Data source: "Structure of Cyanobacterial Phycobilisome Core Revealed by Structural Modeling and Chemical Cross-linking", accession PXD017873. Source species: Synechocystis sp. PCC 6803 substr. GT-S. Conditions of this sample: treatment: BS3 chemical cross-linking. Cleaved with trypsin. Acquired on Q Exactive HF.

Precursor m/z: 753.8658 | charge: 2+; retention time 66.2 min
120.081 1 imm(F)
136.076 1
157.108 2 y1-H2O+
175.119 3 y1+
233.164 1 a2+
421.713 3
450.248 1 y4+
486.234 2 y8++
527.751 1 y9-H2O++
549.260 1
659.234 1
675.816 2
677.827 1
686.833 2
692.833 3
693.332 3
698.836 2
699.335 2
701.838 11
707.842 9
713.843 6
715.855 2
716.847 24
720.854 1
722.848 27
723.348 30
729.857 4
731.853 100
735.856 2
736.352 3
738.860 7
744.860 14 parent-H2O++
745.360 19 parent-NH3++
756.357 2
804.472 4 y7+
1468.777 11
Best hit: FLSSTELQIAFGR plus a calcium ion in place of two protons (+37.947 Da), site not determined
ID confidence: 40%
Measured neutral mass: 1505.717 Da